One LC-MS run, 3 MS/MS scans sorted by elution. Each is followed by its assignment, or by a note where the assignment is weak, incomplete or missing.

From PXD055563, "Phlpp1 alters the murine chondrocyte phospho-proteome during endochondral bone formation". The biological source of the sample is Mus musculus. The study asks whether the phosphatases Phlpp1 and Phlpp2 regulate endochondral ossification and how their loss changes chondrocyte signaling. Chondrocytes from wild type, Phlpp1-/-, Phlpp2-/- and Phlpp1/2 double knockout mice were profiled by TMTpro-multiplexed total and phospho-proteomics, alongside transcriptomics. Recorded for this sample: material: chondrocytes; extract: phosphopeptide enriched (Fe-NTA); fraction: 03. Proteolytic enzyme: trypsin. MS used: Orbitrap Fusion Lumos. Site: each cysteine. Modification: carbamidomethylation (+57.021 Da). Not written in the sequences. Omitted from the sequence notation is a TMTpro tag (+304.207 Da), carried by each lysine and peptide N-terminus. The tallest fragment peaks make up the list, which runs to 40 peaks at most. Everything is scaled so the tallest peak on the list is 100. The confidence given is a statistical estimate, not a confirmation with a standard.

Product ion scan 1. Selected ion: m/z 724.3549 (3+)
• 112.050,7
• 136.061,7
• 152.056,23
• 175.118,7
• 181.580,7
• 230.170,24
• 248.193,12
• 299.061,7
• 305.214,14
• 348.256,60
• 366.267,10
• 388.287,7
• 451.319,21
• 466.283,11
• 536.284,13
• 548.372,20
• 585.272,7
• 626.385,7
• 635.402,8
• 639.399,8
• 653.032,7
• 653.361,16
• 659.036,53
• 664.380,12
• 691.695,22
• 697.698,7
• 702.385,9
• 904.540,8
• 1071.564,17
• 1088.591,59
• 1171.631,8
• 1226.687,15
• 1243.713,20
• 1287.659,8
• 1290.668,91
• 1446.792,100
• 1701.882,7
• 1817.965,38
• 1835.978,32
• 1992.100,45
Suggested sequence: RGS[Phospho]DGSRS[Phospho]PTASPK
Est. probability: 55%
Also possible: RGSDGS[Phospho]RS[Phospho]PTASPK - 25%; RGS[Phospho]DGS[Phospho]RSPTASPK - 10%
Too few site-determining ions to place the modification firmly.
Peak identities under the best match: 451.319: y1 | 548.372: y2 | 635.402: y3 | 904.540: y6 | 702.385: b4-H3PO4 | 585.272: b8-H3PO4^2 | 691.695: precursor-H3PO4^3 | 305.214: cleaved tag

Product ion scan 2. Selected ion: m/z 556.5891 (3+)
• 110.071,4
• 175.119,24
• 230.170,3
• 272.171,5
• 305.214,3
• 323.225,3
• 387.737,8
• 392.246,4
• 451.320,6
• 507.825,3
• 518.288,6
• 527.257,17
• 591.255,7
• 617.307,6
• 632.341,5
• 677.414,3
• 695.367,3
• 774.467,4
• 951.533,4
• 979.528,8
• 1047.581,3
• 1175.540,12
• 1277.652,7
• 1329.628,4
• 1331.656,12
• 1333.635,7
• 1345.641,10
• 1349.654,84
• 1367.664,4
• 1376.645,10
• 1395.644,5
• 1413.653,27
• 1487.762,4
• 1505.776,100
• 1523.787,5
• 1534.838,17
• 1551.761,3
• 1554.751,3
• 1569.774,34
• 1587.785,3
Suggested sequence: SFS[Phospho]SQRPGM[Oxidation]DR
Est. probability: 45%
Also possible: SFSS[Phospho]QRPGM[Oxidation]DR - 40%
Too few site-determining ions to place the modification firmly.
Peak identities under the best match: 175.119: y1 | 591.255: y5 | 392.246: b1 | 527.257: y5-CH4SO | 695.367: b4-H3PO4 | 979.528: b6-H3PO4 | 1395.644: b10-H3PO4 | 305.214: cleaved tag

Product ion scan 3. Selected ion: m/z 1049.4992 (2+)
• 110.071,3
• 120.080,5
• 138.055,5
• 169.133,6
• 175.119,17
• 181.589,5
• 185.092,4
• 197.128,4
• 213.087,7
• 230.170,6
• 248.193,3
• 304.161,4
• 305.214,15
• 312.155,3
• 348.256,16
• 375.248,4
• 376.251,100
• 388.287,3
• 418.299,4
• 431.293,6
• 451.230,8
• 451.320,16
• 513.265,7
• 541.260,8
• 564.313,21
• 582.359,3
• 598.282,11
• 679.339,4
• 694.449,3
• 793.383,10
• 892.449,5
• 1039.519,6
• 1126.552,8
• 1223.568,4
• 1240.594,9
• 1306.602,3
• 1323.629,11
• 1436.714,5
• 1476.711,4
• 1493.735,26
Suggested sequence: AT[Phospho]GIMNSFVNDIFER
Est. probability: 98%
Also possible: n/a
Peak identities: 175.119: y1 | 304.161: y2 | 451.230: y3 | 564.313: y4 | 679.339: y5 | 793.383: y6 | 892.449: y7 | 1039.519: y8 | 1126.552: y9 | 1240.594: y10 | 376.251: b1 | 1223.568: y10-NH3 | 1436.714: b11-H3PO4 | 348.256: a1 | 120.080: imm. F | 305.214: cleaved tag